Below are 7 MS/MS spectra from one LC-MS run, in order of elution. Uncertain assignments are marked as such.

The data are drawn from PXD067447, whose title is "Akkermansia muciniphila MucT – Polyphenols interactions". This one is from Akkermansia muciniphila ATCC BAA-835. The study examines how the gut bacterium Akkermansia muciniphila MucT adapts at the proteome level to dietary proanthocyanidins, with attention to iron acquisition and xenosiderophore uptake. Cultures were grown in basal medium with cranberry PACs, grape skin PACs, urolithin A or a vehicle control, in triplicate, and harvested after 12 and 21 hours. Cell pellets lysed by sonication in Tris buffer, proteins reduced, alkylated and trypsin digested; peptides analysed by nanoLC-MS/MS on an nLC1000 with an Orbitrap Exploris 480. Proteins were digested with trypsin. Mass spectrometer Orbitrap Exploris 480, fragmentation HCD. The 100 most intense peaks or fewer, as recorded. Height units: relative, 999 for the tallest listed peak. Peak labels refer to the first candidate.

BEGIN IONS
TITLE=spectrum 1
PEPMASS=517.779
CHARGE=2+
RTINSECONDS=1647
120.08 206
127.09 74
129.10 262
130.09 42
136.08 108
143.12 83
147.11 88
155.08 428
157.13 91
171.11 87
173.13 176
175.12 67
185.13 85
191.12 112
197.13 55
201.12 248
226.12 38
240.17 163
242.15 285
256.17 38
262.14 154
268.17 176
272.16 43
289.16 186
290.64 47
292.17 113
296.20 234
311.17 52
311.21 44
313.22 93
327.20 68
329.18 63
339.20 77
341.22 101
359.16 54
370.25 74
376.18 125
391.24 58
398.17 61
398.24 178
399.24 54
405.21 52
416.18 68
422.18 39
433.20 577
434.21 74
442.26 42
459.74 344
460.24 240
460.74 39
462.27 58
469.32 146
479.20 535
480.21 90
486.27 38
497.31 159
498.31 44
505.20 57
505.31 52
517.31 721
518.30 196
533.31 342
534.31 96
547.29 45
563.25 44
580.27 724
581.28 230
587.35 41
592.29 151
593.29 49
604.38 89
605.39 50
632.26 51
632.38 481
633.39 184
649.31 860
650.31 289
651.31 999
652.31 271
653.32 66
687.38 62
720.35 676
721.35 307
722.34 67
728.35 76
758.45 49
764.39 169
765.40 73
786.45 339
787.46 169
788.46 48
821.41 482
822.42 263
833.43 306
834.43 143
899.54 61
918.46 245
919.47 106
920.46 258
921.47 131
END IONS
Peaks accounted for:
173.13 a2+
175.12 y1+
201.12 b2+
242.15 internal LAG
272.16 internal SLA
296.20 b3-H2O+
329.18 internal SLAG
422.18 y4+
442.26 b5+
479.20 y5+
480.21 y5+ iso1
592.29 y6+
593.29 y6+ iso1
649.31 y7+
650.31 y7+ iso1
720.35 y8+
721.35 y8+ iso1
833.43 y9+
834.43 y9+ iso1
920.46 y10+
921.47 y10+ iso1
Assignment: LSLAGIGCGSR selected as M+1 (prob. 99%)

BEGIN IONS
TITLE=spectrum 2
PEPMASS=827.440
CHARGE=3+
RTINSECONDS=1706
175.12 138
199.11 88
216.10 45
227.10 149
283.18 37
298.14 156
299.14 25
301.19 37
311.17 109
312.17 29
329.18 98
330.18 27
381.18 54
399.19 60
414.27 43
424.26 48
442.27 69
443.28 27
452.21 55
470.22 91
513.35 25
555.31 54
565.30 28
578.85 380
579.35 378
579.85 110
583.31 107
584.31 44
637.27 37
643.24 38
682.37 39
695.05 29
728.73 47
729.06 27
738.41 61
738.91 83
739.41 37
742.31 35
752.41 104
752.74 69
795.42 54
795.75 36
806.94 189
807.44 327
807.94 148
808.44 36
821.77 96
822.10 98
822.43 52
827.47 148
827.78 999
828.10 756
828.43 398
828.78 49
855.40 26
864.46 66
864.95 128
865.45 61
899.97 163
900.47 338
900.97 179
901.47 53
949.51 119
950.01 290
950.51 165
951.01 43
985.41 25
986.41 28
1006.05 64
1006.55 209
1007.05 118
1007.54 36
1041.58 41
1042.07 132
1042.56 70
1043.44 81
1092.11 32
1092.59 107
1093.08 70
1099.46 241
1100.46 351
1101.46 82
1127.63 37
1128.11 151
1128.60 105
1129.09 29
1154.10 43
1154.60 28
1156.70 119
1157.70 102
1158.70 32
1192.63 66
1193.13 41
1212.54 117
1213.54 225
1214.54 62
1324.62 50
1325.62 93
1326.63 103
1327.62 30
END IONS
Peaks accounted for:
175.12 y1+
199.11 a2+
227.10 b2+
298.14 b3+
299.14 b3+ iso1
381.18 b4-H2O+
399.19 b4+
452.21 b5-H2O+
470.22 b5+
513.35 y4+
555.31 a6+
565.30 b6-H2O+
578.85 y10++
579.35 y10++ iso1
579.85 y10++ iso2
583.31 b6+
584.31 b6+ iso1
682.37 b7+
738.41 y13++
738.91 y13++ iso1
739.41 y13++ iso2
806.94 y14++
807.44 y14++ iso1
807.94 y14++ iso2
808.44 y14++ iso3
864.46 y15++
864.95 y15++ iso1
865.45 y15++ iso2
899.97 y16++
900.47 y16++ iso1
900.97 y16++ iso2
901.47 y16++ iso3
949.51 y17++
1006.05 y18++
1156.70 y10+
1157.70 y10+ iso1
1158.70 y10+ iso2
1324.62 b13+
Assignment: PEATALVADHGFDPVYGARPLKR (prob. 99%)

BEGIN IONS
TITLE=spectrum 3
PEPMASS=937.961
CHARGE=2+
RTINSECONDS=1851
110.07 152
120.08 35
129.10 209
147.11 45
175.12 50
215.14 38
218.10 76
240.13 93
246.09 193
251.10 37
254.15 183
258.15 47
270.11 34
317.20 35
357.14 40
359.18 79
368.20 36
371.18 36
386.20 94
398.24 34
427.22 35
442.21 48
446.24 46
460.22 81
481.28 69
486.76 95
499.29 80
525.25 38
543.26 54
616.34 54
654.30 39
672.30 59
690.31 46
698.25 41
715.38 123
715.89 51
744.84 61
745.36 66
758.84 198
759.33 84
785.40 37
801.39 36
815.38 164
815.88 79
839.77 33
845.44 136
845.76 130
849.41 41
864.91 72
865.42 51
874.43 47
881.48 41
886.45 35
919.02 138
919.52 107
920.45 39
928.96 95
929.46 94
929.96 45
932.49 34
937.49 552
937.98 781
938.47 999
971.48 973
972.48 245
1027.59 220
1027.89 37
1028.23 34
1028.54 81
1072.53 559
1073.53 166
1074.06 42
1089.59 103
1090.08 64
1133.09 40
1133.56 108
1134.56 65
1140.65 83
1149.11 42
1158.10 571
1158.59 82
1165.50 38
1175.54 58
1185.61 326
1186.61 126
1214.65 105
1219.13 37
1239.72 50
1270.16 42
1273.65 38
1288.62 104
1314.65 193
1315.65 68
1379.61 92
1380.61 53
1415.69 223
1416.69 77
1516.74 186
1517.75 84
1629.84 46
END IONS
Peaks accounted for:
175.12 y1+
215.14 internal LT
218.10 a2+
246.09 b2+
317.20 y3+
359.18 b3+
442.21 b4-H2O+
446.24 y4+
460.22 b4+
543.26 b5-H2O+
616.34 y6+
672.30 b6-H2O+
690.31 b6+
785.40 b7-H2O+
874.43 y8+
886.45 b8-H2O+
928.96 parent-H2O++
929.46 parent-H2O++ iso1
929.96 parent-H2O++ iso2
971.48 y9+
972.48 y9+ iso1
1072.53 y10+
1073.53 y10+ iso1
1185.61 y11+
1186.61 y11+ iso1
1314.65 y12+
1315.65 y12+ iso1
1415.69 y13+
1416.69 y13+ iso1
1516.74 y14+
1517.75 y14+ iso1
1629.84 y15+
Assignment: AC(+71.04)LTTELTPEEAVEAAR (prob. 75%)

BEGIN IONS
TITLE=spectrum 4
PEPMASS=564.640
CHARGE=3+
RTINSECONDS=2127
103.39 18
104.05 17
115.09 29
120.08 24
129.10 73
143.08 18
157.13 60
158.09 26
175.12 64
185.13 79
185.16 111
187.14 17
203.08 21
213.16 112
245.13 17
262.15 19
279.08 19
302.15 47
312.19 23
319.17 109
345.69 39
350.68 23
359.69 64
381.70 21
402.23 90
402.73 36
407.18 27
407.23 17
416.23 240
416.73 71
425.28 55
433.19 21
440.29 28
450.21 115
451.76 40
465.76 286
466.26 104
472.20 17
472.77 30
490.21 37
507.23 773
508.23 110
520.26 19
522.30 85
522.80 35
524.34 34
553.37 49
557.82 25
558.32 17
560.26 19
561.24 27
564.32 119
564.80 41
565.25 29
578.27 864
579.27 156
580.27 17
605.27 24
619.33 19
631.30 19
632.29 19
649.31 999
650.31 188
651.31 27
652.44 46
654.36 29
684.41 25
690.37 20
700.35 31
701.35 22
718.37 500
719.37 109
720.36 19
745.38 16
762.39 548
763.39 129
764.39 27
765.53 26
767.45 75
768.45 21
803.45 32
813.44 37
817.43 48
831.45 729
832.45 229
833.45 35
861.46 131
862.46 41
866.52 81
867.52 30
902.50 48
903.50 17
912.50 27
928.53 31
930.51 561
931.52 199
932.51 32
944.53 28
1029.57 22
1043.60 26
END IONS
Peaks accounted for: -
Assignment: not identified

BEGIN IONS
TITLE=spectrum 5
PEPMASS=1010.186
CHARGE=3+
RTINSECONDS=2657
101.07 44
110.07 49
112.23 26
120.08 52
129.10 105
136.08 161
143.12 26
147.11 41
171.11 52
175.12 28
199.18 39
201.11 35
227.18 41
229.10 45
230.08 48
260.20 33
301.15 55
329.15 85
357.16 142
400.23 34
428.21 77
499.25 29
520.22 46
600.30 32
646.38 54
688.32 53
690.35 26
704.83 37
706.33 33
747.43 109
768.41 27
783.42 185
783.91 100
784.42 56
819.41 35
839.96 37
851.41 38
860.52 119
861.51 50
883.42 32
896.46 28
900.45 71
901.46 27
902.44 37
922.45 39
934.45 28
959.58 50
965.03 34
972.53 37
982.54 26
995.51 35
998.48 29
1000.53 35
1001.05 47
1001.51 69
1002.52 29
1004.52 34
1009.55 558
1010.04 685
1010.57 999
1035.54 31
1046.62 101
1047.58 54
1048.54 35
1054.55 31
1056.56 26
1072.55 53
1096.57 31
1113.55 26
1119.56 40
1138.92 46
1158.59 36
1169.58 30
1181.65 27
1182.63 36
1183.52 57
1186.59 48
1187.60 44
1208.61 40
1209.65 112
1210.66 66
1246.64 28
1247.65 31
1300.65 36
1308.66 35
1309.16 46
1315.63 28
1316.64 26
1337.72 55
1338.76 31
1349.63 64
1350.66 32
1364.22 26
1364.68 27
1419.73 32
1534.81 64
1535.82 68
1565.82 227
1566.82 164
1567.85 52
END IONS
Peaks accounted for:
101.07 Imm-Q
129.10 y1-H2O+
136.08 Imm-Y
147.11 y1+
230.08 b3+
260.20 y2+
301.15 a4+
329.15 b4+
357.16 internal PMQ
428.21 b5+
499.25 b6+
520.22 internal PMQY
600.30 b7+
646.38 y6+
747.43 y7+
783.42 y14++
783.91 y14++ iso1
784.42 y14++ iso2
839.96 y15++
860.52 y8+
861.51 y8+ iso1
883.42 b10-NH3+
900.45 b10+
901.46 b10+ iso1
959.58 y9+
1046.62 y10+
1072.55 b12+
1186.59 b13+
1187.60 b13+ iso1
1209.65 y11+
1210.66 y11+ iso1
1337.72 y12+
1349.63 b14+
1565.82 y14+
1566.82 y14+ iso1
Assignment: GGDVVATSNVTANYIPMQYSVLTSAEVLK selected as M+1 (prob. 99%)

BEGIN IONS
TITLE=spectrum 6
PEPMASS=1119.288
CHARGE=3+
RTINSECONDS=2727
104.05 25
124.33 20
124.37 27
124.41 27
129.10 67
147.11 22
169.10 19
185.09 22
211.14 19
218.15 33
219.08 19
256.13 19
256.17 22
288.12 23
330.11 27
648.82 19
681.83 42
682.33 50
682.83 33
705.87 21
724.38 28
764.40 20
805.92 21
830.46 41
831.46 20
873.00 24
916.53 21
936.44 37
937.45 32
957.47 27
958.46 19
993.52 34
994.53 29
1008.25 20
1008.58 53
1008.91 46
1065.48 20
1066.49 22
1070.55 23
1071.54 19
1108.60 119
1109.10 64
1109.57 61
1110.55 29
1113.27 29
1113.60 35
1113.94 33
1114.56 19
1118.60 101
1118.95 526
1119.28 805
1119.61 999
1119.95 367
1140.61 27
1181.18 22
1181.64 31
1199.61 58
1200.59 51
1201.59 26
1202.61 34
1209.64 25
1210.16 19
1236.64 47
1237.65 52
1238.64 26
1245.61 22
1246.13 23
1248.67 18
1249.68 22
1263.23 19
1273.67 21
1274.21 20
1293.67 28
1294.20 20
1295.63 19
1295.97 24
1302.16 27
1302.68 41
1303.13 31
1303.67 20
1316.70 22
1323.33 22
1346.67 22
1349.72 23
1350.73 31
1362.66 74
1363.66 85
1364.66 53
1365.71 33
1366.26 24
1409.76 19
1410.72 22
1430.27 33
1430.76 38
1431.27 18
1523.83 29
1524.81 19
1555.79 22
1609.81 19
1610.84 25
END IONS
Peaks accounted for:
129.10 y1-H2O+
147.11 y1+
218.15 y2+
648.82 b11++
830.46 y8+
831.46 y8+ iso1
957.47 b8+
993.52 y9+
994.53 y9+ iso1
1070.55 b9+
1199.61 b10+
1236.64 y11+
1237.65 y11+ iso1
1349.72 y12+
1350.73 y12+ iso1
Assignment: TDDIRIQDIEPLISPAILIKDYPATTEIAK selected as M+3 (prob. 80%)

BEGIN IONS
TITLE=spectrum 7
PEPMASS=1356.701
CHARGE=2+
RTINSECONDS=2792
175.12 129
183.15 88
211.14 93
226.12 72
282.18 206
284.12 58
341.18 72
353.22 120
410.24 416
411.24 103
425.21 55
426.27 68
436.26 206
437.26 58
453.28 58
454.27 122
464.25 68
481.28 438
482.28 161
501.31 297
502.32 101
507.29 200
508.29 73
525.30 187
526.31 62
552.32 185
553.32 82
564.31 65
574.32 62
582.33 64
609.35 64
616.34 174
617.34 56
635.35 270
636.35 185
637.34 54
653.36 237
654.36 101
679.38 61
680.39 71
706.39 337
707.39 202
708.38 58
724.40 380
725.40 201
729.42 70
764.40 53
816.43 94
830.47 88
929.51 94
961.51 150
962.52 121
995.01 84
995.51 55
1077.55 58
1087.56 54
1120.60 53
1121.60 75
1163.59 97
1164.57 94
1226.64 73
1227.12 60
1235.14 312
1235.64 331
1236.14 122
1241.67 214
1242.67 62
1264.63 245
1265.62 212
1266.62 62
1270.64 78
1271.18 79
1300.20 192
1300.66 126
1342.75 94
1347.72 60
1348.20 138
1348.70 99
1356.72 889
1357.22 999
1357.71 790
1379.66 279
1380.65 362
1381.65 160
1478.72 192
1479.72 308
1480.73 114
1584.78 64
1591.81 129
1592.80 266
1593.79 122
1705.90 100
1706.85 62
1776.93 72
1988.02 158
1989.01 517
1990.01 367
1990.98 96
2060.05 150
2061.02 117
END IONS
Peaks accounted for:
175.12 y1+
226.12 b3-H2O+
282.18 internal APL
284.12 internal APD
341.18 b4+
353.22 internal APLA
410.24 internal PLAQ
411.24 internal PLAQ iso1
426.27 a5+
436.26 b5-H2O+
437.26 b5-H2O+ iso1
454.27 b5+
481.28 internal PLAQA
482.28 internal PLAQA iso1
501.31 y4+
502.32 y4+ iso1
507.29 b6-H2O+
508.29 b6-H2O+ iso1
525.30 b6+
526.31 b6+ iso1
616.34 y5+
617.34 y5+ iso1
635.35 b7-H2O+
636.35 b7-H2O+ iso1
653.36 b7+
654.36 b7+ iso1
706.39 b8-H2O+
707.39 b8-H2O+ iso1
724.40 b8+
725.40 b8+ iso1
729.42 y6+
830.47 y7+
961.51 y8+
962.52 y8+ iso1
1120.60 b12+
1121.60 b12+ iso1
1163.59 y10+
1264.63 y11+
1379.66 y12+
1380.65 y12+ iso1
1381.65 y12+ iso2
1478.72 y13+
1479.72 y13+ iso1
1480.73 y13+ iso2
1591.81 y14+
1592.80 y14+ iso1
1593.79 y14+ iso2
1988.02 y18+
1989.01 y18+ iso1
1990.01 y18+ iso2
Assignment: ATAPLAQAPDALLVDTSDMTIDQVVR selected as M+1 (prob. 99%)